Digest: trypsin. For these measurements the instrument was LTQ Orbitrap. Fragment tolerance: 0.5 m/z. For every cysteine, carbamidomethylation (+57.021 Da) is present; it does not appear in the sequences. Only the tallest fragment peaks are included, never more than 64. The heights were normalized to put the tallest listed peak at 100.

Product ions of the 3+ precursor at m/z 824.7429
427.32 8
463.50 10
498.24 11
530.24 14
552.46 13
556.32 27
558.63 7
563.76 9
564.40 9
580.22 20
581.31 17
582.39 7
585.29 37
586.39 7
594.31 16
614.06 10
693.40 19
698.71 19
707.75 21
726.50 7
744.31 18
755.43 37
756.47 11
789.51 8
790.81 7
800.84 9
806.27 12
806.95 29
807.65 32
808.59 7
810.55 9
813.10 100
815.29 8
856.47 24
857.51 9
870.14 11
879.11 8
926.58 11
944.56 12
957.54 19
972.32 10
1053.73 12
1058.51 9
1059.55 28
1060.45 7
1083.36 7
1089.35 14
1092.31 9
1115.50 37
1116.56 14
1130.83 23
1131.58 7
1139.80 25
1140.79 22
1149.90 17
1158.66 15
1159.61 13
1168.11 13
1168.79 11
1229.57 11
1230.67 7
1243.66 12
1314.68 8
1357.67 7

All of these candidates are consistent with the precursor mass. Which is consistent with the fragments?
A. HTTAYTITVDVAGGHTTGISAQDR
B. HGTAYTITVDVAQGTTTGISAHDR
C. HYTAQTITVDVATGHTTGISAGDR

Best fit: B

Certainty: 99%
Matched peaks:
m/z 1115.50: y11
m/z 755.43: y7
m/z 585.29: y5
m/z 1059.55: b10
m/z 1139.80: y22²⁺
m/z 856.47: y8
m/z 707.75: b14²⁺ or y14²⁺
m/z 957.54: y9
m/z 744.31: b7
m/z 1149.90: b23²⁺
m/z 1158.66: b11
m/z 1089.35: y21²⁺
m/z 530.24: b5
m/z 1116.56: y11 iso1
m/z 1168.11: y23²⁺
m/z 1159.61: b11 iso1
m/z 944.56: b9 or b19²⁺
m/z 1053.73: y20²⁺
m/z 1243.66: y12
m/z 926.58: b9-H2O
m/z 498.24: y4
m/z 1229.57: b12
m/z 756.47: y7 iso1
m/z 972.32: y19²⁺
m/z 857.51: y8 iso1
m/z 1058.51: y10
m/z 1092.31: b22²⁺
m/z 879.11: b18-H2O²⁺
m/z 427.32: y3
m/z 1314.68: y13
m/z 1230.67: b12 iso1
m/z 1357.67: b13
m/z 586.39: y5 iso1
m/z 1060.45: b10 iso1
m/z 558.63: y11²⁺